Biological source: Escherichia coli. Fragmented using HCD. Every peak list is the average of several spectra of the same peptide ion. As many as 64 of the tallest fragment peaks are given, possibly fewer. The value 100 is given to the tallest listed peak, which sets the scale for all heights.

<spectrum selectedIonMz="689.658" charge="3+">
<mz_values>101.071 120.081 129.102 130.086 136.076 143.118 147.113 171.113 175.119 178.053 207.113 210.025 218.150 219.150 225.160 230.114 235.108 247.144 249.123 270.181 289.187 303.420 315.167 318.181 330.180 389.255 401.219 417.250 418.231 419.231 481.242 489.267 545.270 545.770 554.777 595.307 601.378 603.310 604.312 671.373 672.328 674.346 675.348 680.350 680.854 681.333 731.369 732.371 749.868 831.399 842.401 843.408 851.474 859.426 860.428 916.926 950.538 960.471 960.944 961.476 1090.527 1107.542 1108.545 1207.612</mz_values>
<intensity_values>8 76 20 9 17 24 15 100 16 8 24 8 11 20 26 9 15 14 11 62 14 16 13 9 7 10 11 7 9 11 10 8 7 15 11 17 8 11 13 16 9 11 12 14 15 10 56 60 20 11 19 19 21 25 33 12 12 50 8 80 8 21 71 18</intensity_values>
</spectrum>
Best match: FSGNYGNM[+15.9949]TEVSYQVAKR
Match probability: 0.90
Competing matches: n/a
Modifications: oxidation on M8 | Elemental formula: C89H135N25O30S | Matched intensity: 18% | Bonds covered: 7 of 17 | Order not shown by the fragments: F1-S2, G3-N4, G6-E10, S12-Y13, Q14-K17
What each peak is: 120.081 immonium F, 207.113 a2, 851.474 y7, 749.868 y13 2+, 136.076 immonium Y, 175.119 y1, 235.108 b2, 950.538 y8, 916.926 y16 2+, 831.399 y14 2+, 101.071 immonium Q, 601.378 y5